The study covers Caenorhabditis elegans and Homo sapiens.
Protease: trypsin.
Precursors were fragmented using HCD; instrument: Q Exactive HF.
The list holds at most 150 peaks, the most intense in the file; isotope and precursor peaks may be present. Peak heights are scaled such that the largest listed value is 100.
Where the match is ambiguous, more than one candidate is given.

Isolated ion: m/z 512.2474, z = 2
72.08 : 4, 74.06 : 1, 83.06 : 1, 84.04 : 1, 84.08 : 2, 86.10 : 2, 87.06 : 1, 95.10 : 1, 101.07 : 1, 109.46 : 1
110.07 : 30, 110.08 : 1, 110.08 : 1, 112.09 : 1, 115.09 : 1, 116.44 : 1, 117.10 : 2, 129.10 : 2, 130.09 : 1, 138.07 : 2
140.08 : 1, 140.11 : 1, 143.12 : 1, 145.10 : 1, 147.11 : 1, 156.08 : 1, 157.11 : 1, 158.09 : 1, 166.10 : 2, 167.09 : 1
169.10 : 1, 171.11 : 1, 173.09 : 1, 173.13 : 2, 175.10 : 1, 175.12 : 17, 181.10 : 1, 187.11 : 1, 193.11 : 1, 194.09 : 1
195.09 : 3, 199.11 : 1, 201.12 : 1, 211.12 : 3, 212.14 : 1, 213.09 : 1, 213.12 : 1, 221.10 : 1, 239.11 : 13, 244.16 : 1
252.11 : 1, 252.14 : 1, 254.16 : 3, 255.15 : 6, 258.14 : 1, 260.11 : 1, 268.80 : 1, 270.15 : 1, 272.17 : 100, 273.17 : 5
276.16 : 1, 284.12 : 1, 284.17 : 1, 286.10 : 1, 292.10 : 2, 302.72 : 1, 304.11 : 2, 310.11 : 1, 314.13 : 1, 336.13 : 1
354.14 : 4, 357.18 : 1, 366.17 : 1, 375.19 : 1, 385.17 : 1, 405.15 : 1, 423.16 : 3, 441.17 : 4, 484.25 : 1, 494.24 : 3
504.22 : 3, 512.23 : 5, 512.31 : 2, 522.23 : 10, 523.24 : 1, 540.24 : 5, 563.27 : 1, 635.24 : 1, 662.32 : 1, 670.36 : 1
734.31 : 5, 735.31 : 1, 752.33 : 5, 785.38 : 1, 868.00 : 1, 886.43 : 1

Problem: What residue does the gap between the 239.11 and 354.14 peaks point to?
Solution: Gap: 115.03 | Match: aspartate (D) | Residue mass: 115.03

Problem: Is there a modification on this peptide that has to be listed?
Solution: No reportable modification.

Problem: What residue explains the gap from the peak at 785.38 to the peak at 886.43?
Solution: The interval measures 101.05 and matches threonine (T), residue mass 101.05.

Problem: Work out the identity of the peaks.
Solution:
72.08	immonium V
74.06	immonium T
110.07	immonium H
112.09	immonium R-NH3
157.11	y_1-H2O
158.09	y_1-NH3
169.10	SV-H2O internal
175.12	y_1
187.11	SV internal
211.12	a_2
213.09	PD internal
221.10	b_2-H2O
239.11	b_2
254.16	y_2-H2O
255.15	y_2-NH3
272.17	y_2
273.17	y_2+i
286.10	TDS-H2O internal
304.11	TDS internal
336.13	b_3-H2O
354.14	b_3
423.16	b_4-H2O
441.17	b_4
484.25	y_4
522.23	b_5-H2O
523.24	b_5-H2O+i
540.24	b_5
670.36	y_6
734.31	b_7-H2O
752.33	b_7
785.38	y_7
886.43	y_8

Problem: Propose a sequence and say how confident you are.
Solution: HTDSVPDPR (prob. 99%)